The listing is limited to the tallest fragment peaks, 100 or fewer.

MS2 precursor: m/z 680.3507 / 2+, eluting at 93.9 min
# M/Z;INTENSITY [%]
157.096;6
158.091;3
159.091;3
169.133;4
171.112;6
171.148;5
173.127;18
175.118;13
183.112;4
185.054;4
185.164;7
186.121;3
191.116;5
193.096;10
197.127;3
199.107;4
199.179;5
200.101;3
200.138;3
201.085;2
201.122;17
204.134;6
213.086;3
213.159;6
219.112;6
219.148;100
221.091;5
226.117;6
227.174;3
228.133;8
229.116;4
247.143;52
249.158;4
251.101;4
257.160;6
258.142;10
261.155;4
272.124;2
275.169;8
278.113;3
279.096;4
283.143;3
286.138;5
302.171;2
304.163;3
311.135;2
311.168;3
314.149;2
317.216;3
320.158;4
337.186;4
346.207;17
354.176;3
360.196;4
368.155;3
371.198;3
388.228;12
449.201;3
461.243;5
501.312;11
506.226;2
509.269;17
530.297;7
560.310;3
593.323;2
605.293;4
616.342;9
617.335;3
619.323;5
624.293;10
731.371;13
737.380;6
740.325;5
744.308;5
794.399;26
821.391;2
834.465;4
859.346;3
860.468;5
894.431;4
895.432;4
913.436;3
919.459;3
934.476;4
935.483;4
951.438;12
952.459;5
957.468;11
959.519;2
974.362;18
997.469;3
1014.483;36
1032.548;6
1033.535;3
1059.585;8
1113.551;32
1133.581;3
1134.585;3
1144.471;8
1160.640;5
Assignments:
mz,ion
219.148,a2
247.143,b2
1014.483,b9
1113.551,y10
794.399,y7
346.207,b3
201.122,internal LD-CO
509.269,y4
957.468,y8
624.293,y5
258.142,y2-NH3
193.096,internal GY-CO
275.169,y2
157.096,internal VG
171.112,internal GL
737.380,y6
257.160,y2-H2O
221.091,internal GY
286.138,internal GLD
279.096,internal DY
229.116,internal LD
251.101,internal DY-CO
320.158,internal VGY
278.113,internal GYG
200.101,internal AQ
449.201,internal YGLD
Best hit: FVVGYGLDYAQK
ID confidence: confident
Elemental formula: C65H94N14O18; Share of listed intensity explained: 52%; Cleavages seen: 9 of 11; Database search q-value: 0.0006

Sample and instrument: Protein digestion was performed with trypsin. Source instrument: Q Exactive.